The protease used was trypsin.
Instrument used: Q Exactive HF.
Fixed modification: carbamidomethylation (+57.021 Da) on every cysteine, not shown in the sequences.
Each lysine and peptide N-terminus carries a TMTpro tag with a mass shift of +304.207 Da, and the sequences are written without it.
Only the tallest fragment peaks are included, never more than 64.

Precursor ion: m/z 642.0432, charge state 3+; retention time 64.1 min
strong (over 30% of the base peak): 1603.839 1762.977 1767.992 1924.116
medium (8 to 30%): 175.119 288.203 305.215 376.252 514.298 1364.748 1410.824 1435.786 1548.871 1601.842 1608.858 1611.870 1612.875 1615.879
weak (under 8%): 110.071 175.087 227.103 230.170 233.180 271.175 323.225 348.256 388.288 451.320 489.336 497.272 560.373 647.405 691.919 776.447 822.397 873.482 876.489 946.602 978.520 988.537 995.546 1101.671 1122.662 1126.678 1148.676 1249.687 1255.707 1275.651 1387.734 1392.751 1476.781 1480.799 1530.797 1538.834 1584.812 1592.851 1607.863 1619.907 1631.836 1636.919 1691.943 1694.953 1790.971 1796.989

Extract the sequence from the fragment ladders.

For precursor m/z 642.0432 and charge 3+: neutral mass 1923.108 Da.

With water plus a proton (19.018) as the starting point, the y ladder from the C-terminus reads:
y1 175.119: +156.101 = R
y2 288.203: +113.084 = L/I
y4 514.298: +226.095 = possibly E + P (order not shown)
y5 946.602: +432.304 = K(+304.21)
y(n) 1148.676: +202.074 = possibly A + M, or D + S (order not shown)
y(n) 1364.748: +216.072 = possibly D + T, or E + S (order not shown)
y(n) 1435.786: +71.038 = A
y(n) 1548.871: +113.085 = L/I
Difference between MH+ and the last y ion: 375.24 = A with the terminal +304.21

From a start of one proton (1.007), the b ions read from the N-terminal end:
b1 376.252: +375.245 = A with the terminal +304.21
b2 489.336: +113.084 = L/I
b3 560.373: +71.037 = A
b4 647.405: +87.032 = S
b5 776.447: +129.042 = E
b(n) 978.520: +202.073 = possibly A + M, or D + S (order not shown)
b(n) 1410.824: +432.304 = K(+304.21)
b(n) 1636.919: +226.095 = possibly E + P (order not shown)
MH+ minus water minus the last b ion: 269.19 = possibly L/I + R (order not shown)

So far the sequence reads ALASE(202.073 Da)K(226.095 Da)LR, with masses in place of the unread parts. Mass does not tell L from I, so L stands for either.

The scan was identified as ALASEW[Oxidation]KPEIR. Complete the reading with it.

W[Oxidation] weighs 202.074, for the gap of 202.073.
PE weighs 226.095, for the gap of 226.095.
Total: 1923.107 Da calculated, 1923.108 Da from the precursor.

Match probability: 90%
Peak assignments: 1924.116 -> p+, 288.203 -> y2+, 1410.824 -> b7+, 175.119 -> y1+, 1435.786 -> y9+, 514.298 -> y4+, 1548.871 -> y10+, 1364.748 -> y8+, 305.215 -> cleaved tag, 376.252 -> b1+, 1148.676 -> y6+, 1636.919 -> b9+, 776.447 -> b5+, 489.336 -> b2+, 560.373 -> b3+, 497.272 -> y4-NH3+, 978.520 -> b6+, 271.175 -> y2-NH3+, 647.405 -> b4+, 946.602 -> y5+, 348.256 -> a1+